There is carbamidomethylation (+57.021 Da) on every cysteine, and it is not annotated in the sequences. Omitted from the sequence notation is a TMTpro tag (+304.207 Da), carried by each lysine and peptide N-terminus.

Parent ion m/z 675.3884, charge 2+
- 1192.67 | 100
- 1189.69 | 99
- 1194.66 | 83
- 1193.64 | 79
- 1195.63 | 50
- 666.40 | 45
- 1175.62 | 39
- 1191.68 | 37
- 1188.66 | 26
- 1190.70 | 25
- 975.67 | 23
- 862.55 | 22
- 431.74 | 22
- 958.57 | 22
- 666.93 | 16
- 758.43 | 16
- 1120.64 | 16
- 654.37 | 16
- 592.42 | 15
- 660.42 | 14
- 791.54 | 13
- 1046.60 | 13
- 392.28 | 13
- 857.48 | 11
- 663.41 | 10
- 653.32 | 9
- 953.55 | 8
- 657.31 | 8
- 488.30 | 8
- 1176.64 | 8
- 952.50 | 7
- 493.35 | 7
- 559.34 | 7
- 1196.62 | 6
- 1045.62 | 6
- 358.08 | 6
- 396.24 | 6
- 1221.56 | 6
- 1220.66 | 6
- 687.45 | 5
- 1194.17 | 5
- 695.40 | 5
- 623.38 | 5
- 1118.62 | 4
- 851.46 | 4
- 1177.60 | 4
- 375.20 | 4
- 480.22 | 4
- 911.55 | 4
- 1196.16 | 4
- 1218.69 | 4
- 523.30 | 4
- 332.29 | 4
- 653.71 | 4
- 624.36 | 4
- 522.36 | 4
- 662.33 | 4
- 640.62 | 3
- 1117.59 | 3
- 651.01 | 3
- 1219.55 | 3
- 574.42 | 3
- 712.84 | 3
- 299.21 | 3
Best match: STVAQALAER, probability 99%
Modifications: only the fixed ones | Elemental formula: C51[13C]7H101N15[15N]2O19 | Theoretical neutral mass: 1348.7635 Da | Precursor error: -0.9 ppm | Matched intensity: 28% | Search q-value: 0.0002 | Neutral mass: 1348.762 Da | Order taken from the database: none
Fragment assignments:
375.20 y3
392.28 b1
488.30 y4
493.35 b2
559.34 y5
574.42 b3-H2O
592.42 b3
663.41 b4
666.40 precursor-H2O++
687.45 y6
758.43 y7
791.54 b5
857.48 y8
862.55 b6
958.57 y9
975.67 b7
1046.60 b8
1175.62 b9
1176.64 b9 M+1

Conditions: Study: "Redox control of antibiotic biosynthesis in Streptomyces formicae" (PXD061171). In terms of species, the sample is from Streptomyces formicae. Conditions of this sample: material: whole-cell biomass; medium: SFM agar; time: 5 days growth. Protein cleavage by trypsin. MS/MS on Orbitrap Eclipse, fragmentation by CID. Expect fragment mass errors of up to 0.5 m/z.